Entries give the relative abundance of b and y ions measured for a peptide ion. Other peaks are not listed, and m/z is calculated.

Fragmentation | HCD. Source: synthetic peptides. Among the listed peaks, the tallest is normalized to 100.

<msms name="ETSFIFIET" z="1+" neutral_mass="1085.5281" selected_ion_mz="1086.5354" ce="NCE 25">
<data>
  <Peak mz="231.098" intensity="14" annotation="b2"/>
  <Peak mz="249.108" intensity="13" annotation="y2"/>
  <Peak mz="318.130" intensity="8" annotation="b3"/>
  <Peak mz="362.192" intensity="5" annotation="y3"/>
  <Peak mz="465.198" intensity="51" annotation="b4"/>
  <Peak mz="509.261" intensity="22" annotation="y4"/>
  <Peak mz="578.282" intensity="87" annotation="b5"/>
  <Peak mz="622.345" intensity="11" annotation="y5"/>
  <Peak mz="725.350" intensity="100" annotation="b6"/>
  <Peak mz="769.413" intensity="2" annotation="y6"/>
  <Peak mz="838.435" intensity="56" annotation="b7"/>
  <Peak mz="856.445" intensity="2" annotation="y7"/>
  <Peak mz="967.477" intensity="20" annotation="b8"/>
</data>
</msms>

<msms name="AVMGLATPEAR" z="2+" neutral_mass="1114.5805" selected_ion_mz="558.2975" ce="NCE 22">
<data>
  <Peak mz="171.113" intensity="29" annotation="b2"/>
  <Peak mz="175.119" intensity="1" annotation="y1"/>
  <Peak mz="246.156" intensity="4" annotation="y2"/>
  <Peak mz="302.153" intensity="18" annotation="b3"/>
  <Peak mz="359.175" intensity="18" annotation="b4"/>
  <Peak mz="379.214" intensity="2" annotation="y7^2"/>
  <Peak mz="472.259" intensity="72" annotation="b5"/>
  <Peak mz="473.245" intensity="100" annotation="y9^2"/>
  <Peak mz="522.779" intensity="3" annotation="y10^2"/>
  <Peak mz="543.296" intensity="18" annotation="b6"/>
  <Peak mz="573.299" intensity="53" annotation="y5"/>
  <Peak mz="644.344" intensity="97" annotation="b7"/>
  <Peak mz="757.420" intensity="15" annotation="y7"/>
  <Peak mz="814.442" intensity="49" annotation="y8"/>
  <Peak mz="945.482" intensity="29" annotation="y9"/>
</data>
</msms>

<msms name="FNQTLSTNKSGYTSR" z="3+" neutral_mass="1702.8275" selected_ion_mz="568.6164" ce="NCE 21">
<data>
  <Peak mz="262.119" intensity="32" annotation="b2"/>
  <Peak mz="363.199" intensity="4" annotation="y3"/>
  <Peak mz="390.177" intensity="11" annotation="b3"/>
  <Peak mz="399.709" intensity="2" annotation="y7^2"/>
  <Peak mz="456.730" intensity="4" annotation="y8^2"/>
  <Peak mz="491.225" intensity="6" annotation="b4"/>
  <Peak mz="507.254" intensity="11" annotation="y9^2"/>
  <Peak mz="526.262" intensity="4" annotation="y4"/>
  <Peak mz="550.770" intensity="60" annotation="y10^2"/>
  <Peak mz="561.283" intensity="4" annotation="b10^2"/>
  <Peak mz="583.283" intensity="8" annotation="y5"/>
  <Peak mz="604.309" intensity="6" annotation="b5"/>
  <Peak mz="607.312" intensity="43" annotation="y11^2"/>
  <Peak mz="657.836" intensity="66" annotation="y12^2"/>
  <Peak mz="670.315" intensity="11" annotation="y6"/>
  <Peak mz="671.325" intensity="4" annotation="b12^2"/>
  <Peak mz="721.865" intensity="100" annotation="y13^2"/>
  <Peak mz="778.887" intensity="30" annotation="y14^2"/>
</data>
</msms>

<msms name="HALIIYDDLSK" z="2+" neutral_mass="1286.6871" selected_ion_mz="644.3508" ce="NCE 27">
<data>
  <Peak mz="147.113" intensity="8" annotation="y1"/>
  <Peak mz="209.103" intensity="100" annotation="b2"/>
  <Peak mz="234.145" intensity="19" annotation="y2"/>
  <Peak mz="322.187" intensity="32" annotation="b3"/>
  <Peak mz="347.229" intensity="13" annotation="y3"/>
  <Peak mz="435.271" intensity="28" annotation="b4"/>
  <Peak mz="462.256" intensity="13" annotation="y4"/>
  <Peak mz="548.355" intensity="13" annotation="b5"/>
  <Peak mz="571.298" intensity="1" annotation="b10^2"/>
  <Peak mz="577.283" intensity="7" annotation="y5"/>
  <Peak mz="711.419" intensity="3" annotation="b6"/>
  <Peak mz="740.346" intensity="17" annotation="y6"/>
  <Peak mz="826.446" intensity="5" annotation="b7"/>
  <Peak mz="853.430" intensity="29" annotation="y7"/>
  <Peak mz="941.473" intensity="14" annotation="b8"/>
  <Peak mz="966.514" intensity="27" annotation="y8"/>
  <Peak mz="1054.557" intensity="6" annotation="b9"/>
  <Peak mz="1079.598" intensity="57" annotation="y9"/>
  <Peak mz="1141.589" intensity="3" annotation="b10"/>
  <Peak mz="1150.635" intensity="24" annotation="y10"/>
</data>
</msms>

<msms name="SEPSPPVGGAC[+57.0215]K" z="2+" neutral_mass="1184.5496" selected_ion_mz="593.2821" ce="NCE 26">
<data>
  <Peak mz="217.082" intensity="11" annotation="b2"/>
  <Peak mz="393.202" intensity="57" annotation="y8^2"/>
  <Peak mz="401.167" intensity="3" annotation="b4"/>
  <Peak mz="436.718" intensity="2" annotation="y9^2"/>
  <Peak mz="485.245" intensity="100" annotation="y10^2"/>
  <Peak mz="492.223" intensity="2" annotation="y5"/>
  <Peak mz="688.345" intensity="5" annotation="y7"/>
  <Peak mz="785.397" intensity="29" annotation="y8"/>
  <Peak mz="872.429" intensity="5" annotation="y9"/>
  <Peak mz="969.482" intensity="19" annotation="y10"/>
</data>
</msms>

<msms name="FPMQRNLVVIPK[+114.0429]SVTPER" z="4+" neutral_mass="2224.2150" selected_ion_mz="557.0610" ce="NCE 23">
<data>
  <Peak mz="175.119" intensity="7" annotation="y1"/>
  <Peak mz="245.128" intensity="8" annotation="b2"/>
  <Peak mz="401.214" intensity="52" annotation="y3"/>
  <Peak mz="444.231" intensity="17" annotation="b7^2"/>
  <Peak mz="493.766" intensity="34" annotation="b8^2"/>
  <Peak mz="502.262" intensity="83" annotation="y4"/>
  <Peak mz="513.294" intensity="26" annotation="b12^3"/>
  <Peak mz="514.280" intensity="100" annotation="y8^2"/>
  <Peak mz="542.305" intensity="31" annotation="b13^3"/>
  <Peak mz="543.300" intensity="63" annotation="b9^2"/>
  <Peak mz="570.822" intensity="15" annotation="y9^2"/>
  <Peak mz="575.327" intensity="27" annotation="b14^3"/>
  <Peak mz="599.842" intensity="56" annotation="b10^2"/>
  <Peak mz="601.330" intensity="48" annotation="y5"/>
  <Peak mz="609.010" intensity="24" annotation="b15^3"/>
  <Peak mz="617.358" intensity="5" annotation="y15^3"/>
  <Peak mz="620.356" intensity="13" annotation="y10^2"/>
  <Peak mz="648.368" intensity="4" annotation="b11^2"/>
  <Peak mz="660.329" intensity="5" annotation="b5"/>
  <Peak mz="661.039" intensity="21" annotation="y16^3"/>
  <Peak mz="669.891" intensity="8" annotation="y11^2"/>
  <Peak mz="688.362" intensity="65" annotation="y6"/>
  <Peak mz="693.389" intensity="22" annotation="y17^3"/>
  <Peak mz="769.437" intensity="10" annotation="b12^2"/>
  <Peak mz="887.456" intensity="4" annotation="b7"/>
  <Peak mz="1027.553" intensity="13" annotation="y8"/>
  <Peak mz="1085.592" intensity="9" annotation="b9"/>
  <Peak mz="1198.677" intensity="11" annotation="b10"/>
</data>
</msms>

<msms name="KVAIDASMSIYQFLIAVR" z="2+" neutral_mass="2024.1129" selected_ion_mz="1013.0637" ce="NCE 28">
<data>
  <Peak mz="175.119" intensity="38" annotation="y1"/>
  <Peak mz="228.171" intensity="14" annotation="b2"/>
  <Peak mz="274.187" intensity="9" annotation="y2"/>
  <Peak mz="299.208" intensity="26" annotation="b3"/>
  <Peak mz="345.224" intensity="61" annotation="y3"/>
  <Peak mz="412.292" intensity="44" annotation="b4"/>
  <Peak mz="458.309" intensity="24" annotation="y4"/>
  <Peak mz="527.319" intensity="61" annotation="b5"/>
  <Peak mz="571.393" intensity="24" annotation="y5"/>
  <Peak mz="598.356" intensity="42" annotation="b6"/>
  <Peak mz="685.388" intensity="38" annotation="b7"/>
  <Peak mz="718.461" intensity="29" annotation="y6"/>
  <Peak mz="816.428" intensity="59" annotation="b8"/>
  <Peak mz="846.520" intensity="47" annotation="y7"/>
  <Peak mz="903.460" intensity="24" annotation="b9"/>
  <Peak mz="1009.583" intensity="100" annotation="y8"/>
  <Peak mz="1016.544" intensity="33" annotation="b10"/>
  <Peak mz="1122.667" intensity="30" annotation="y9"/>
  <Peak mz="1209.699" intensity="87" annotation="y10"/>
  <Peak mz="1307.666" intensity="13" annotation="b12"/>
  <Peak mz="1340.740" intensity="66" annotation="y11"/>
  <Peak mz="1427.771" intensity="65" annotation="y12"/>
  <Peak mz="1498.809" intensity="50" annotation="y13"/>
  <Peak mz="1613.836" intensity="61" annotation="y14"/>
  <Peak mz="1726.920" intensity="10" annotation="y15"/>
  <Peak mz="1797.957" intensity="10" annotation="y16"/>
</data>
</msms>

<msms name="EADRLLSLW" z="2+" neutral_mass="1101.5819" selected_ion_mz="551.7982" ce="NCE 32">
<data>
  <Peak mz="205.097" intensity="100" annotation="y1"/>
  <Peak mz="318.181" intensity="19" annotation="y2"/>
  <Peak mz="472.215" intensity="9" annotation="b4"/>
  <Peak mz="518.297" intensity="2" annotation="y4"/>
  <Peak mz="585.299" intensity="7" annotation="b5"/>
  <Peak mz="698.383" intensity="29" annotation="b6"/>
  <Peak mz="785.415" intensity="67" annotation="b7"/>
  <Peak mz="787.482" intensity="2" annotation="y6"/>
  <Peak mz="898.499" intensity="82" annotation="b8"/>
  <Peak mz="902.509" intensity="8" annotation="y7"/>
  <Peak mz="973.547" intensity="2" annotation="y8"/>
</data>
</msms>

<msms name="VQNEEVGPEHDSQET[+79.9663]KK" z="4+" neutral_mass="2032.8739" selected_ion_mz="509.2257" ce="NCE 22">
<data>
  <Peak mz="147.113" intensity="2" annotation="y1"/>
  <Peak mz="228.134" intensity="22" annotation="b2"/>
  <Peak mz="275.208" intensity="2" annotation="y2"/>
  <Peak mz="342.177" intensity="4" annotation="b3"/>
  <Peak mz="400.681" intensity="4" annotation="y6^2"/>
  <Peak mz="426.850" intensity="14" annotation="y10^3"/>
  <Peak mz="445.857" intensity="25" annotation="y11^3"/>
  <Peak mz="471.220" intensity="13" annotation="b4"/>
  <Peak mz="478.880" intensity="14" annotation="y12^3"/>
  <Peak mz="526.724" intensity="3" annotation="y8^2"/>
  <Peak mz="564.909" intensity="4" annotation="y14^3"/>
  <Peak mz="600.262" intensity="53" annotation="b5"/>
  <Peak mz="602.923" intensity="34" annotation="y15^3"/>
  <Peak mz="639.772" intensity="42" annotation="y10^2"/>
  <Peak mz="645.609" intensity="10" annotation="y16^3"/>
  <Peak mz="668.282" intensity="100" annotation="y11^2"/>
  <Peak mz="699.331" intensity="6" annotation="b6"/>
  <Peak mz="717.817" intensity="38" annotation="y12^2"/>
  <Peak mz="756.352" intensity="2" annotation="b7"/>
  <Peak mz="782.338" intensity="9" annotation="y13^2"/>
  <Peak mz="846.859" intensity="2" annotation="y14^2"/>
</data>
</msms>